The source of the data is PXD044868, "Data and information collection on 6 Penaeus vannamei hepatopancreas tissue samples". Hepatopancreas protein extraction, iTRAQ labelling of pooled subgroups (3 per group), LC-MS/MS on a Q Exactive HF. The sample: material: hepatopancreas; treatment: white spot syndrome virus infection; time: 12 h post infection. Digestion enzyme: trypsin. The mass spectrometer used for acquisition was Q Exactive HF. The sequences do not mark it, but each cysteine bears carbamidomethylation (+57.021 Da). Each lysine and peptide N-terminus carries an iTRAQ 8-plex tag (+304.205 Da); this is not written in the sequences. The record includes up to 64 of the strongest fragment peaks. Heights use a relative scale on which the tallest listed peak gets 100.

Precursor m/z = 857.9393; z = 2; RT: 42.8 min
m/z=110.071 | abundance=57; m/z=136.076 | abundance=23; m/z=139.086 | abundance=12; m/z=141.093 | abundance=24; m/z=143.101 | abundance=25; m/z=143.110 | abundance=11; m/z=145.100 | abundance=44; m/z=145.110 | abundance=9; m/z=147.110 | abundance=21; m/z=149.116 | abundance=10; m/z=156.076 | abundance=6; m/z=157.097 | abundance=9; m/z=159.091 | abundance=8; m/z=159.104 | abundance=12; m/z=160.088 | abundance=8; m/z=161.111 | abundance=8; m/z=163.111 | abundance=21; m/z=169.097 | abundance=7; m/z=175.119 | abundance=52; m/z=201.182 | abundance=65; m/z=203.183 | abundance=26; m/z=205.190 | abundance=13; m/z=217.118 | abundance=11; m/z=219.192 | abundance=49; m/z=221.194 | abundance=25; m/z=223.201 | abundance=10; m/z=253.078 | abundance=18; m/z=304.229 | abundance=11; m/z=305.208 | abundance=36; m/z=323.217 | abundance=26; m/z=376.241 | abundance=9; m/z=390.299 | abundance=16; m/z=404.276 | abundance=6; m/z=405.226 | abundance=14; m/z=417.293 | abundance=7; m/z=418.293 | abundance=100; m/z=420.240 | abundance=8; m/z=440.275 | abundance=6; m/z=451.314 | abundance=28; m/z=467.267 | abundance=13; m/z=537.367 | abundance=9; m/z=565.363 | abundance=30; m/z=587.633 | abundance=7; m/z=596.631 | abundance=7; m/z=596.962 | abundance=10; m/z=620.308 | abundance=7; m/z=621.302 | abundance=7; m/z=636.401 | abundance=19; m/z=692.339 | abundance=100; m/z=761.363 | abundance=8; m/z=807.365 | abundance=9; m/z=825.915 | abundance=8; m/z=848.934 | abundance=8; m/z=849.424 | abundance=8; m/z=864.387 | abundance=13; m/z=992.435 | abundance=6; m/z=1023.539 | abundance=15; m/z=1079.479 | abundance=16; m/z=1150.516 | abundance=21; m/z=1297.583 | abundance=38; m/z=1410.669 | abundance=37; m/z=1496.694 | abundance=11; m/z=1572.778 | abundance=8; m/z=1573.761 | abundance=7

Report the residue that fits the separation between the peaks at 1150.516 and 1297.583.
Peak-to-peak difference 147.067; matches phenylalanine (F), residue mass 147.068.

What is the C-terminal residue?
R, that is, arginine.

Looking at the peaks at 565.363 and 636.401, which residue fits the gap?
The two peaks differ by 71.038; this matches alanine (A), residue mass 71.037.

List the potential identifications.
#1 LFASQGN(deam)ASEMVR (confident)

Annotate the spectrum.
175.119: y1, 390.299: a1, 405.226: y3, 418.293: b1, 537.367: a2, 565.363: b2, 621.302: y5, 636.401: b3, 692.339: y6, 807.365: y7, 848.934: p-H2O²⁺, 849.424: p-NH3²⁺, 864.387: y8, 1023.539: b7, 1079.479: y10, 1150.516: y11, 1297.583: y12

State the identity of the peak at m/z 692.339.
That's y6 at m/z 692.339, in other words the last 6 residues (ASEMVR), charge 1+.

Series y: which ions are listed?
y1, y3, y5, y6, y7, y8, y10, y11 and y12.

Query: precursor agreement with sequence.
The theoretical m/z is 857.9404, which gives an error of -1.3 ppm.